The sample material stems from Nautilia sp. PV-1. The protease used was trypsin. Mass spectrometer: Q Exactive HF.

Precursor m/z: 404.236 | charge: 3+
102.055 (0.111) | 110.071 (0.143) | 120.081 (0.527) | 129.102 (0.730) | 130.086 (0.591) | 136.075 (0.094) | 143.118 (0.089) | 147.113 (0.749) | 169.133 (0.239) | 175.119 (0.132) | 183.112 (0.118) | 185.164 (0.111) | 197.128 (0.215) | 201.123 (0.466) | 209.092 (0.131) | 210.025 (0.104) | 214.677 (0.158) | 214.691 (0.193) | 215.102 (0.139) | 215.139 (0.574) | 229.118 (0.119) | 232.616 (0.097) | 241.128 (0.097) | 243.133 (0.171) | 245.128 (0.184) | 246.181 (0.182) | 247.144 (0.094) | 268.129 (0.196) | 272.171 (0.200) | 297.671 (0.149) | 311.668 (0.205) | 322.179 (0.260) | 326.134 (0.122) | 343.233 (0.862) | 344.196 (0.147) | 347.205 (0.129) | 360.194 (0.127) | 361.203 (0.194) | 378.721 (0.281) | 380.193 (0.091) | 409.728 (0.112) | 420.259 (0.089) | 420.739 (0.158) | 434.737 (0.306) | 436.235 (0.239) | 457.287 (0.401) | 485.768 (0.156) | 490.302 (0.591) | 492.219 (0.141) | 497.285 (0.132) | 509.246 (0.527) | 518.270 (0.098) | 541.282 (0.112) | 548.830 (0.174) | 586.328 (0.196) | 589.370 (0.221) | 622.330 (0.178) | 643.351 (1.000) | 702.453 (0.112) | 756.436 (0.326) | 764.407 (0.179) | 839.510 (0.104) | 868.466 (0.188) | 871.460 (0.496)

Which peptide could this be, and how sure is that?
NKEHLVFPVK [99%]

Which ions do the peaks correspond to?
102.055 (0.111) E immonium | 110.071 (0.143) H immonium | 120.081 (0.527) F immonium | 129.102 (0.730) y1-H2O | 130.086 (0.591) y1-NH3 | 136.075 (0.094) unknown | 143.118 (0.089) unknown | 147.113 (0.749) y1 | 169.133 (0.239) unknown | 175.119 (0.132) unknown | 183.112 (0.118) unknown | 185.164 (0.111) unknown | 197.128 (0.215) unknown | 201.123 (0.466) unknown | 209.092 (0.131) unknown | 210.025 (0.104) unknown | 214.677 (0.158) unknown | 214.691 (0.193) unknown | 215.102 (0.139) unknown | 215.139 (0.574) unknown | 229.118 (0.119) unknown | 232.616 (0.097) unknown | 241.128 (0.097) unknown | 243.133 (0.171) unknown | 245.128 (0.184) unknown | 246.181 (0.182) y2 | 247.144 (0.094) unknown | 268.129 (0.196) unknown | 272.171 (0.200) unknown | 297.671 (0.149) unknown | 311.668 (0.205) b5++ | 322.179 (0.260) unknown | 326.134 (0.122) unknown | 343.233 (0.862) y3 | 344.196 (0.147) a3 | 347.205 (0.129) unknown | 360.194 (0.127) unknown | 361.203 (0.194) b6++ | 378.721 (0.281) unknown | 380.193 (0.091) int(EHL) | 409.728 (0.112) unknown | 420.259 (0.089) y7++ | 420.739 (0.158) unknown | 434.737 (0.306) b7++ | 436.235 (0.239) unknown | 457.287 (0.401) unknown | 485.768 (0.156) unknown | 490.302 (0.591) y4 | 492.219 (0.141) b4-NH3 | 497.285 (0.132) int(HLVF) | 509.246 (0.527) b4 | 518.270 (0.098) unknown | 541.282 (0.112) unknown | 548.830 (0.174) y9++ | 586.328 (0.196) unknown | 589.370 (0.221) y5 | 622.330 (0.178) b5 | 643.351 (1.000) unknown | 702.453 (0.112) y6 | 756.436 (0.326) unknown | 764.407 (0.179) unknown | 839.510 (0.104) y7 | 868.466 (0.188) b7 | 871.460 (0.496) unknown

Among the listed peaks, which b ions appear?
b4, b5, b6 and b7.

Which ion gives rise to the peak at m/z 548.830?
mz=548.830; ion=y9++; description=the last 9 residues (KEHLVFPVK), charge 2+

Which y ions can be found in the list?
y1, y2, y3, y4, y5, y6, y7 and y9.

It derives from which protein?
Large ribosomal subunit protein bL25 (rplY, B9LA47, Nautilia profundicola), residues 51 to 60.